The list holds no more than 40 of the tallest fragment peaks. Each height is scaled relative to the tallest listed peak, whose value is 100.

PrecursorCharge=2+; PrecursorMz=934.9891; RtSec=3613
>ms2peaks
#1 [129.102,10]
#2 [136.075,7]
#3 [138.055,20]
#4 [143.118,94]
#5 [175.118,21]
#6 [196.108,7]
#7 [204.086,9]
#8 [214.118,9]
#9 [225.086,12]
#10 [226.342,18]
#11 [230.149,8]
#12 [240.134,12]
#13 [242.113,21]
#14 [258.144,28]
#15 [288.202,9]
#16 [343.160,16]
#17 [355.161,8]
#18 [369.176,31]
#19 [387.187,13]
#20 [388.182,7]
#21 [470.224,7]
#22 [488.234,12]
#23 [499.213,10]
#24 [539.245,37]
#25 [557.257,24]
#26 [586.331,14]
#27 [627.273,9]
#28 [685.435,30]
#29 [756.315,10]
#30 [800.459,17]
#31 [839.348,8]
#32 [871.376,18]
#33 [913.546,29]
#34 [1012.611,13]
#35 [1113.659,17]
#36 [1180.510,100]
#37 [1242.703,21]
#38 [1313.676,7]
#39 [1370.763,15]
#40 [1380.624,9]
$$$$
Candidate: (cam)-SPEQQETVLDGNLIIR
Probability correct: 0.65
Peaks accounted for: 175.12 y1 | 214.12 a2 | 242.11 b2 | 288.20 y2 | 343.16 a3 | 355.16 int(PEQ) | 499.21 b4 | 627.27 b5 | 685.44 y6 | 756.32 b6 | 800.46 y7 | 839.35 b7-H2O | 913.55 y8 | 1012.61 y9 | 1113.66 y10 | 1242.70 y11 | 1370.76 y12

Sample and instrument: Species of origin: Homo sapiens. Sample conditions: material: Achilles tendon biopsy; clinical group: acute Achilles tendon rupture; method: C18 nanoLC, Q Exactive HF, data-dependent HCD. The protease used was trypsin. MS/MS fragmentation: HCD.